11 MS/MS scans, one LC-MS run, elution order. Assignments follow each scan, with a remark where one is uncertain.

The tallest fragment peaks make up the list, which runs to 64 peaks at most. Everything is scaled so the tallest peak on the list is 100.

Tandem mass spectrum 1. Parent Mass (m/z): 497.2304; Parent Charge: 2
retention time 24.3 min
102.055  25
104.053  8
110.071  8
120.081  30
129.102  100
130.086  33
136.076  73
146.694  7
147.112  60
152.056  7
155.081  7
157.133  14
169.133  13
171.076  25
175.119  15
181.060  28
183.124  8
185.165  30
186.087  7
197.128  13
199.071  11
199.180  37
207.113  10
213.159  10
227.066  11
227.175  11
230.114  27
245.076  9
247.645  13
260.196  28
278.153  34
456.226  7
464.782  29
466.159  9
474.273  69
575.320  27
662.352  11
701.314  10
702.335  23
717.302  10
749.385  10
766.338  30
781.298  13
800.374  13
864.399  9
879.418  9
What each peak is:
y1 147.112
y2 278.153
y4 474.273
y5 575.320
y6 662.352
y7 749.385
b2 245.076
y1-H2O 129.102
y1-NH3 130.086
b2-H2O 227.066
a1 102.055
immonium M 104.053
Candidate peptides: {"EDSSTPVMK": 0.99}
Mass error: -2.2 ppm
Explained intensity: 40%
Source protein: DIS3-like exonuclease 2 (Dis3l2, Q8CI75)
Stretches of unproven order: E1-D2, P6-V7

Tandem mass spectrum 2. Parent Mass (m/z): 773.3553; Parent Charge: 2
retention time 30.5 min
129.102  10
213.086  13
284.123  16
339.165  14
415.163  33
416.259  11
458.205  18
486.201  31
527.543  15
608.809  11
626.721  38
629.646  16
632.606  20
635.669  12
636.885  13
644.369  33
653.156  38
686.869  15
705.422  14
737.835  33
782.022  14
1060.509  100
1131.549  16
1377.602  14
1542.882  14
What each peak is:
y9 1060.509
y10 1131.549
y12 1377.602
y13^2+ 737.835
b3 284.123
b4 415.163
b5 486.201
y1-H2O 129.102
a5 458.205
internal PD 213.086
Candidate peptides: {"APDMAPEEVDESKK": 0.90}
Mass error: -4.4 ppm
Explained intensity: 51%
Source protein: Neurabin-2 (Ppp1r9b, Q6R891)
Stretches of unproven order: P6-K14

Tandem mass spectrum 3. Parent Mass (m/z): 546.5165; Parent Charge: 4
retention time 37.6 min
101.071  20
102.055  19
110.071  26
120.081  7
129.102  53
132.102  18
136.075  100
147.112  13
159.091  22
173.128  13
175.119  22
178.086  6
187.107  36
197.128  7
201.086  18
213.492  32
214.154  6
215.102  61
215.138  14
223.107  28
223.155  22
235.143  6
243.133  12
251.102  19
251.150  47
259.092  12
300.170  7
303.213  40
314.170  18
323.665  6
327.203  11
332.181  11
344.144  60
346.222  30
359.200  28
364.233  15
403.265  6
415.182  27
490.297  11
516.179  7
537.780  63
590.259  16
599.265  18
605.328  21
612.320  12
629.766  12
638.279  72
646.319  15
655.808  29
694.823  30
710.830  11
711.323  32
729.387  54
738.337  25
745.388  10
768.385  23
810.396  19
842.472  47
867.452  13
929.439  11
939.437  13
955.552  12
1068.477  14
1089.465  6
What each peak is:
y1 147.112
y3 403.265
y6 810.396
y7 939.437
y8 1068.477
y9^2+ 599.265
y10^2+ 655.808
b5 646.319
b5^2+ 323.665
b6 745.388
y1-H2O 129.102
y9-H2O^2+ 590.259
y11-H2O^2+ 710.830
y11-NH3^2+ 711.323
immonium Q 101.071
immonium E 102.055
immonium Y 136.075
Candidate peptides: {"LKQM[+15.9949]EVQLEEEYEDKQK": 0.99}
Mass error: -4.3 ppm
Explained intensity: 26%
Source protein: Unconventional myosin-XVIIIa (Myo18a, Q9JMH9)
Stretches of unproven order: L1-E5, Y12-D14, K15-Q16
Apparently also in the isolation window: HLLPVETQR/2 at m/z 546.81, with y1 175.119, b2 251.150, b3 364.233, y6 729.387, y7 842.472, y8 955.552

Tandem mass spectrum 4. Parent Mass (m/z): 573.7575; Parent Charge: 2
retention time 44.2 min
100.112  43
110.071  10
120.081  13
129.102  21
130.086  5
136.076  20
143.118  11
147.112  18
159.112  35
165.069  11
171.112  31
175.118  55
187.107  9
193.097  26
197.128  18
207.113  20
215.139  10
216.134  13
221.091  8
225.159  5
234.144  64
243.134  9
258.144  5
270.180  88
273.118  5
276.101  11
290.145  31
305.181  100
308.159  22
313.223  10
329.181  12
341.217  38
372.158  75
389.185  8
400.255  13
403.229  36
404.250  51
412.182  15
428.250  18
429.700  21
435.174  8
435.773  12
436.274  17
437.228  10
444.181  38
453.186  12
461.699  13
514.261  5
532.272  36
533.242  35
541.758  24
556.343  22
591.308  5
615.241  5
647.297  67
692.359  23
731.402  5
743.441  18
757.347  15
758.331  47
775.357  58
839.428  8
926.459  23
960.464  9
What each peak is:
y1 175.118
y2 290.145
y3 403.229
y4 532.272
y5 647.297
y6 775.357
y7^2+ 461.699
b3 372.158
b5 615.241
y2-NH3 273.118
y4-H2O 514.261
y6-H2O 757.347
y6-NH3 758.331
y7-CH4SO^2+ 429.700
y7-NH3^2+ 453.186
b2-H2O 207.113
b3-CH4SO 308.159
a2 197.128
prec-CH4SO^2+ 541.758
internal LM[+15.9949]Q 389.185
Candidate peptides: {"[-17.0265]-QLM[+15.9949]QDELDR": 0.99}
Mass error: -1.6 ppm
Explained intensity: 37%
Source protein: Unconventional myosin-Va (Myo5a, Q99104)
Stretches of unproven order: Q1-L2

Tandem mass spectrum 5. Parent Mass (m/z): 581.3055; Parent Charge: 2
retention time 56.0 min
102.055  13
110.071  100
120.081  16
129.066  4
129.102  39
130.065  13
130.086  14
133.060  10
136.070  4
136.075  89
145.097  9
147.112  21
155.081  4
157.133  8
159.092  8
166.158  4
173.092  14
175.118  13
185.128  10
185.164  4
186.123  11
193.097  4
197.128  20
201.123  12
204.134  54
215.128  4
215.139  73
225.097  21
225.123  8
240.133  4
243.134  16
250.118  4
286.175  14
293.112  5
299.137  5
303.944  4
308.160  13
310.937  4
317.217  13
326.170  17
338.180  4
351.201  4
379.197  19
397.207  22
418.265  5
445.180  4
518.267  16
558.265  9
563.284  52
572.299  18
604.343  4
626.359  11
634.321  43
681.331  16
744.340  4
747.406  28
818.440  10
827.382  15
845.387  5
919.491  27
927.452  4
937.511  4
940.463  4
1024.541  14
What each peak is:
y1 147.112
y2 204.134
y3 317.217
y4 418.265
y5 604.343
y8 937.511
y9 1024.541
b2 225.097
b4 445.180
b5 558.265
b6 744.340
b7 845.387
y1-H2O 129.102
y1-NH3 130.086
y2-H2O 186.123
b7-H2O 827.382
b8-H2O 940.463
prec-H2O^2+ 572.299
internal TI-H2O 197.128
internal TI 215.139
immonium H 110.071
immonium Y 136.075
immonium W 159.092
Candidate peptides: {"HSGYLWTIGK": 0.99}
Mass error: -1.2 ppm
Explained intensity: 53%
Source protein: Calcium-dependent secretion activator 1 (Cadps, Q80TJ1)
Stretches of unproven order: G3-Y4
Apparently also in the isolation window: EITALAPSTMK/2 at m/z 581.31, with b2 243.134, y3 379.197, y5 563.284, y6 634.321, y7 747.406, y8 818.440, y9 919.491

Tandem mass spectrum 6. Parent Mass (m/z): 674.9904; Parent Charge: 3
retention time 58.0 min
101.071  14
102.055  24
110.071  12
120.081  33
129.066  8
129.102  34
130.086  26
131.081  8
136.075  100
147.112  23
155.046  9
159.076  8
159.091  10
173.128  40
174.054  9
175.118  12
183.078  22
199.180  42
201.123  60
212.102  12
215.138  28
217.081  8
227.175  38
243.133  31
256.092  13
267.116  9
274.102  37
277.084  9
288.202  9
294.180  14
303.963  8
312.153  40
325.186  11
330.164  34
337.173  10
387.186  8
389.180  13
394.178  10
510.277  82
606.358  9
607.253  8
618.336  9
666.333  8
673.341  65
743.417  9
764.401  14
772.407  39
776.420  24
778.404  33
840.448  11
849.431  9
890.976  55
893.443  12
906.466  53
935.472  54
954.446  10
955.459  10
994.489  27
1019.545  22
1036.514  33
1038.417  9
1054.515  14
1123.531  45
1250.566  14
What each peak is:
y1 175.118
y4 510.277
y5 673.341
y5^2+ 337.173
y6 772.407
y7 935.472
y8 1036.514
b2 159.076
b3 274.102
b4 387.186
b3-H2O 256.092
a2 131.081
internal PNL 325.186
immonium E 102.055
immonium H 110.071
immonium Y 136.075
Candidate peptides: {"ASDIM[+15.9949]EPNLTYVYPHTR": 0.99}
Mass error: -1.1 ppm
Explained intensity: 34%
Stretches of unproven order: A1-S2, M5-L9, P14-T16
Apparently also in the isolation window: LLETESFQLNR/2 at m/z 675.36, with b2 227.175, y6 764.401, y7 893.443, y8 994.489, y9 1123.531

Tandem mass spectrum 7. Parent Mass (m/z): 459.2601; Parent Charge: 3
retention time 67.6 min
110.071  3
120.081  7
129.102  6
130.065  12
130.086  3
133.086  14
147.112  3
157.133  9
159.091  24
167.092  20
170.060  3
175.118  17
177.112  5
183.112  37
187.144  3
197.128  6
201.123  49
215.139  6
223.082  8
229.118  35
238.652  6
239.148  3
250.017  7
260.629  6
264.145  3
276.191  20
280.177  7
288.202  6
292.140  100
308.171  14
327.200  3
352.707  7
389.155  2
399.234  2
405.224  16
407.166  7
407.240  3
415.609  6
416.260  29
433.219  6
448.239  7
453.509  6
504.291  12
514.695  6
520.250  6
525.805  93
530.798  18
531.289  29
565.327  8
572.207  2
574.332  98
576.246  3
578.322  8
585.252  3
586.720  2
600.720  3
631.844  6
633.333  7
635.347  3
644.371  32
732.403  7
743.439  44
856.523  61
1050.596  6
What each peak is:
y1 175.118
y2 288.202
y9 1050.596
y9^2+ 525.805
y10^2+ 574.332
y11^2+ 631.844
b2 229.118
y10-H2O^2+ 565.327
a2 201.123
internal PKT 327.200
immonium H 110.071
Candidate peptides: {"LDPKTGELPHLR": 0.90}
Mass error: -2.5 ppm
Explained intensity: 33%
Source protein: Unconventional myosin-Va (Myo5a, Q99104)
Stretches of unproven order: K4-H10

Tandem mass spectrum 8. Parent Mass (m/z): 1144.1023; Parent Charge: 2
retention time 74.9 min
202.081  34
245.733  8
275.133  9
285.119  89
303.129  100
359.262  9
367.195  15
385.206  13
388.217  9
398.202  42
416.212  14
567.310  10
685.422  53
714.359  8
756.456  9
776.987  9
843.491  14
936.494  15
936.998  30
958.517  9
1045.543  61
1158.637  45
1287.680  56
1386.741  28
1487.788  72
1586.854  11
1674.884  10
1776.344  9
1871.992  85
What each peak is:
y3 359.262
y7 685.422
y8 756.456
y9 843.491
y10 958.517
y11 1045.543
y12 1158.637
y13 1287.680
y14 1386.741
y15 1487.788
y16 1586.854
y19 1871.992
y19^2+ 936.494
b2 202.081
b3 303.129
b4 416.212
b3-H2O 285.119
b4-H2O 398.202
a3 275.133
a4 388.217
internal PTSV 385.206
y19^2+ M+1 936.998
Candidate peptides: {"SNTLPTSVTVEISDSAPSAALVK": 0.99}
Mass error: -2.4 ppm
Explained intensity: 92%
Source protein: Capping protein-inhibiting regulator of actin dynamics (Cracd, Q5PR69)
Stretches of unproven order: S1-N2, P5-S7, P17-A20, L21-K23

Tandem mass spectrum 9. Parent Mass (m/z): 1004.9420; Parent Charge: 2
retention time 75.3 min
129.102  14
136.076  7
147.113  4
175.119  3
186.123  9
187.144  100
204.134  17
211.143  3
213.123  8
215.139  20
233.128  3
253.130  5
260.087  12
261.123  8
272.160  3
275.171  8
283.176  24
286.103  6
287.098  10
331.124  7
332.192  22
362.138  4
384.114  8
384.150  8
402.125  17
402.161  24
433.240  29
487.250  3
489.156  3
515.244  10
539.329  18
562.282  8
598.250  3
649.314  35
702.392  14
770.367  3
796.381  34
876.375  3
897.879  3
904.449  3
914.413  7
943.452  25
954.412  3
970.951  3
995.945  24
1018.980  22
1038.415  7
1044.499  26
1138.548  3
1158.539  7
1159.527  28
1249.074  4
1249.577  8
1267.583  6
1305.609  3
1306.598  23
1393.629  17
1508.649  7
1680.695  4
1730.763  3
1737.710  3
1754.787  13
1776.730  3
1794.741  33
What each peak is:
y1 147.113
y15 1794.741
y15^2+ 897.879
b2 215.139
y1-H2O 129.102
y15-H2O 1776.730
a2 187.144
prec-H2O^2+ 995.945
immonium Y 136.076
Candidate peptides: {"LTTVEM[+15.9949]M[+15.9949]ASHMYASYNK": 0.20, "LTTVEM[+15.9949]MASHM[+15.9949]YASYNK": 0.15, "LTTVEMM[+15.9949]ASHM[+15.9949]YASYNK": 0.15, "something unlisted": 0.50}
Same sequence; the site is what is uncertain.
Apparently also in the isolation window: SGDAAIVDM[+15.9949]VPGKPMC[+57.0215]VESFSDYPPLGR/3 at m/z 1004.47, with y1 175.119, b3 260.087, b4 331.124, b5 402.161, b6 515.244, y5 539.329, y6 702.392, b9 876.375, y8 904.449, y10 1138.548, y15 1754.787

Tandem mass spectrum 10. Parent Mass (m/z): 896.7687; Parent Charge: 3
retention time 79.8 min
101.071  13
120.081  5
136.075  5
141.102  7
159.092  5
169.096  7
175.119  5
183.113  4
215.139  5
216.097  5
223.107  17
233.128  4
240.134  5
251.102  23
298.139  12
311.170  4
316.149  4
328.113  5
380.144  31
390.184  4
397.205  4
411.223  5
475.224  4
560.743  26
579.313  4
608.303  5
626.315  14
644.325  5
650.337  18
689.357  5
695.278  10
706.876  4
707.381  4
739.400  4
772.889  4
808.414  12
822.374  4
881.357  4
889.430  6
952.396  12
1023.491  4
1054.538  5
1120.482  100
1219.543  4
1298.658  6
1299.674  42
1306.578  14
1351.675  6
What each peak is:
y6 695.278
y7 881.357
y8 952.396
y10 1120.482
y10^2+ 560.743
y11 1219.543
y12 1306.578
b3 316.149
b6 644.325
b10 1054.538
b3-H2O 298.139
b4-H2O 411.223
b6-H2O 626.315
internal PA-CO 141.102
internal PA 169.096
internal TL 215.139
internal SQ 216.097
internal PAA 240.134
immonium Q 101.071
immonium W 159.092
Candidate peptides: {"VDTLSQPEALSQISVPAAWC[+57.0215]TSGRD": 0.90}
Mass error: -0.7 ppm
Explained intensity: 52%
Source protein: N-terminal EF-hand calcium-binding protein 2 (Necab2, Q91ZP9)
Stretches of unproven order: V1-T3, L4-Q6, P7-L10, S11-I13, P16-A17, C20-D25

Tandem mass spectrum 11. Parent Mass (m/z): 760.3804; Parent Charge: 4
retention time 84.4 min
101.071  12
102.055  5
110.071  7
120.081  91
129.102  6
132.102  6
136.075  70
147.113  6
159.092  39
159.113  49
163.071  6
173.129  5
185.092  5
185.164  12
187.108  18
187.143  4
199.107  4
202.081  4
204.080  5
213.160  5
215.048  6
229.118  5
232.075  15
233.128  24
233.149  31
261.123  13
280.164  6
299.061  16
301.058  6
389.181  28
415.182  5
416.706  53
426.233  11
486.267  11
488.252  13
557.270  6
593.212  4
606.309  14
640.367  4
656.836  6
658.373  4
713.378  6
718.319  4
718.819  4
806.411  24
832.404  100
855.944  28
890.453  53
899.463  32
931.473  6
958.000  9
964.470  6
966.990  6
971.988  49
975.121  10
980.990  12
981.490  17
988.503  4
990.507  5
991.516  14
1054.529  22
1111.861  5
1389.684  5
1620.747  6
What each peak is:
y1 147.113
y6 606.309
y8 832.404
y8^2+ 416.706
y9 931.473
b4 486.267
b12^2+ 656.836
b13^2+ 713.378
b15^2+ 806.411
b16^2+ 855.944
b17^2+ 899.463
b18^2+ 980.990
b19^2+ 1054.529
y1-H2O 129.102
y7-NH3 718.319
b17-H2O^2+ 890.453
b18-H2O^2+ 971.988
internal VS-CO 159.113
internal VS 187.108
internal EV 229.118
immonium E 102.055
immonium H 110.071
immonium F 120.081
immonium Y 136.075
b18^2+ M+1 981.490
Candidate peptides: {"RLTDGTFEVGVHIADVSYFVPEGSSLDK": 0.90}
Mass error: -3.5 ppm
Explained intensity: 65%
Source protein: DIS3-like exonuclease 2 (Dis3l2, Q8CI75)
Stretches of unproven order: R1-D4, G5-H12, A14-D15, P21-E22, G23-D27

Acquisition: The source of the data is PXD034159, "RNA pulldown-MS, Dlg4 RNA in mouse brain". Taxon: Mus musculus. Conditions of this sample: material: brain lysate; extract: RNA pulldown eluate (biotin elution). The peptides result from digestion with trypsin. Measurements were performed with Q Exactive HF as the instrument.